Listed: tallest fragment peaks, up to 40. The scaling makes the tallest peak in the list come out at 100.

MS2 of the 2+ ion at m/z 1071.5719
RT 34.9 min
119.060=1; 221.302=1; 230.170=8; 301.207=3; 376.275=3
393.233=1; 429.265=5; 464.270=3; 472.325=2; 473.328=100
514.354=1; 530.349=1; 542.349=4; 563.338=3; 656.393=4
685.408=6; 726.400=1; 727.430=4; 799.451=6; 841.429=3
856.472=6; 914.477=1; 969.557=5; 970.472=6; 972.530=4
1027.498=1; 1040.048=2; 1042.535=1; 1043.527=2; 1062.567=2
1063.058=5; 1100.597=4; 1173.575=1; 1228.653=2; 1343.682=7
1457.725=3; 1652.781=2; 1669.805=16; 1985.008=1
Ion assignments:
* 230.17 = whole tag
* 301.21 = b1
* 376.28 = y1
* 429.27 = b2
* 473.33 = y2
* 514.35 = a3
* 542.35 = b3
* 656.39 = b4
* 685.41 = y4
* 727.43 = b5
* 799.45 = y5
* 856.47 = b6
* 914.48 = y6
* 969.56 = b7
* 1042.54 = y7
* 1062.57 = precursor-H2O^2
* 1063.06 = precursor-NH3^2
* 1100.60 = b8
* 1173.58 = y8
* 1228.65 = b9
* 1343.68 = b10
* 1457.73 = b11
* 1652.78 = b13-NH3
* 1669.81 = b13
Sequence: [+229.1629]-AQLNAELMQDNPDPK[+229.1629] - almost certain, 99%
Chemical formula: C86[13C]8H154N22[15N]2O30S
Matched intensity: 86%
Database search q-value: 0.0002
Order not shown by the fragments: P12-D13

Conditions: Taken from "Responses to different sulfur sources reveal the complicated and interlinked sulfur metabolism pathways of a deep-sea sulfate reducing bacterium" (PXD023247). Taxonomy: Oceanidesulfovibrio marinus. Sample conditions: run type: fraction series; strain: CS1; material: cells. Proteolysis: trypsin. Fragment spectra were generated by HCD and measured on Q Exactive Plus.